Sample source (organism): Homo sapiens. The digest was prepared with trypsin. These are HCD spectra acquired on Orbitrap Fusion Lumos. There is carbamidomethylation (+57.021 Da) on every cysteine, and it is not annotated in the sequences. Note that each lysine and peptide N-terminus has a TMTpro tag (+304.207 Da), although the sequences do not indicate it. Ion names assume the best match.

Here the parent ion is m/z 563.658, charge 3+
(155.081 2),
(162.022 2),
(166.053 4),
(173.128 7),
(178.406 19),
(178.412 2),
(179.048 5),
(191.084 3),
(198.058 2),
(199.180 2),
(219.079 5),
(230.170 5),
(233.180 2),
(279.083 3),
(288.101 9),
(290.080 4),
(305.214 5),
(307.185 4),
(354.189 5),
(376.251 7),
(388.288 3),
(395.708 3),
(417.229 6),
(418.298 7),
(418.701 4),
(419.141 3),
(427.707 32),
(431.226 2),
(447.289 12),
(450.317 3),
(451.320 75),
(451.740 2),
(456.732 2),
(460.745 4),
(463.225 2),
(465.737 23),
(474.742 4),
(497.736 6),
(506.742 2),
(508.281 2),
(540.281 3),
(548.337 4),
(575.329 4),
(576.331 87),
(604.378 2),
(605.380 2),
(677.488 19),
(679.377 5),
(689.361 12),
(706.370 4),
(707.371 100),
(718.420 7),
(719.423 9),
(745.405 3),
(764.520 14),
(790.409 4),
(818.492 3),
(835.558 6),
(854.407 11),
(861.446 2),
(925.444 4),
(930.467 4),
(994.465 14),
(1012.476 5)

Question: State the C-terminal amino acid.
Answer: Lysine, K.

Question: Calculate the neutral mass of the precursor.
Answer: 1687.952 Da, calculated as (m/z − 1.00728) × 3.

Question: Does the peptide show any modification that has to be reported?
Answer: Yes, record oxidation on M5.

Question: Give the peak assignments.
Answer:
y1+: 451.320
y3+: 677.488
y4+: 764.520
y5+: 835.558
b1+: 376.251
b2+: 447.289
b3+: 576.331
b4+: 707.371
b5+: 854.407
b6+: 925.444
b7+: 1012.476
b4-H2O+: 689.361
b5-CH4SO+: 790.409
b6-CH4SO+: 861.446
b7-H2O+: 994.465
a3+: 548.337
a4+: 679.377
int. M(ox)A-CO: 191.084
int. M(ox)A: 219.079
int. MM(ox): 279.083
cleaved tag: 305.214

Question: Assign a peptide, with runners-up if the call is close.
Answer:
- AAEMM(ox)ASLLK | 0.99

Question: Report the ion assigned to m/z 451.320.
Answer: For m/z 451.320, the assignment is y1+: the last residue (K), charge 1+.

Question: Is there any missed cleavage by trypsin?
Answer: None.

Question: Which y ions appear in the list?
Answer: y1, y3, y4 and y5.

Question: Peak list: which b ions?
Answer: b1, b2, b3, b4, b5, b6 and b7.